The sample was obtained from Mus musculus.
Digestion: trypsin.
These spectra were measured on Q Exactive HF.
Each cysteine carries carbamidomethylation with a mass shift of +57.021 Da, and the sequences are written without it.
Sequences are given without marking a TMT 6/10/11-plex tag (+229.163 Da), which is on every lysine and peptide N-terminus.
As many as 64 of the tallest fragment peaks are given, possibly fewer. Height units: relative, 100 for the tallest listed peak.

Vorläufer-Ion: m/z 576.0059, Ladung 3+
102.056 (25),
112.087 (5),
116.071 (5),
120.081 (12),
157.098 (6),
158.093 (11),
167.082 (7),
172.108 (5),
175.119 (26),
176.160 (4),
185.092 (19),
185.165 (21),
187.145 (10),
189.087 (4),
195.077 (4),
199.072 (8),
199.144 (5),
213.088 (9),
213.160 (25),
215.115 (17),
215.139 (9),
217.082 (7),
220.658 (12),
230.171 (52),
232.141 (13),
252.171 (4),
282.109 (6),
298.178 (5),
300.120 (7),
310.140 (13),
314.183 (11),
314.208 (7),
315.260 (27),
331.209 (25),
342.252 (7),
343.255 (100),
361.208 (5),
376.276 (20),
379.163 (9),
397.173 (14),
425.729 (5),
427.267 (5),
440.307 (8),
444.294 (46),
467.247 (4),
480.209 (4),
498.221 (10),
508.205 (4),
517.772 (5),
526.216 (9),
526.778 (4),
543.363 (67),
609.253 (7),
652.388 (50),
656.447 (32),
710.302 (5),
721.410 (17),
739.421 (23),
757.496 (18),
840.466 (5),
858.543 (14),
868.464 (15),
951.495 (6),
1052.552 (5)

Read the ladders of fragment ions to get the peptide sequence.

Charge 3+ and m/z 576.0059 put the neutral mass of the precursor at 1724.996 Da.

y series, read from the C-terminus, starting from water plus a proton (19.018):
y1 175.119: +156.101 = R
y2 232.141: +57.022 = G
y3 331.209: +99.068 = V
y4 444.294: +113.085 = L/I
y5 543.363: +99.069 = V
y6 656.447: +113.084 = L/I
y7 757.496: +101.049 = T
y8 858.543: +101.047 = T
The last y ion falls 867.46 short of MH+, which corresponds to unidentified residues

b ladder as read from the N-terminus, with a proton (1.007) as the base:
b1 343.255: +342.248 = L/I with the terminal +229.16
b2 440.307: +97.052 = P
b4 652.388: +212.081 = possibly D + P
b5 739.421: +87.033 = S
b6 868.464: +129.043 = E

Together the steps give LP[gap 212.081]SETTLVLVGR, with each open stretch written as its mass. I and L are not distinguished.

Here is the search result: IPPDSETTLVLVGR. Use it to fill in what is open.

PD accounts for the 212.081 gap (calc. 212.080).
Peptide mass: 1724.988 Da (calculated).

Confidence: high
Assigned peaks: y1 = 175.119; y2 = 232.141; y3 = 331.209; y4 = 444.294; y5 = 543.363; y6 = 656.447; y7 = 757.496; y8 = 858.543; b1 = 343.255; b2 = 440.307; b4 = 652.388; b5 = 739.421; b6 = 868.464; y1-17 = 158.093; y2-17 = 215.115; y3-17 = 314.183; y4-17 = 427.267; b5-18 = 721.410; b7-18 = 951.495; b8-18 = 1052.552; a1 = 315.260; a6 = 840.466; internal VG = 157.098; internal PD-28 = 185.092; internal LV-28 = 185.165; internal TL-28 = 187.145; internal SE-28 = 189.087; internal SE-18 = 199.072; internal PD = 213.088; internal LV = 213.160; internal TL = 215.139; internal SE = 217.082; internal PDS-18 = 282.109; internal PDS = 300.120; internal PPD = 310.140; internal TLV = 314.208; internal PPDS = 397.173; internal PPDSE = 526.216; immonium E = 102.056; immonium R-17 = 112.087; tag ion = 230.171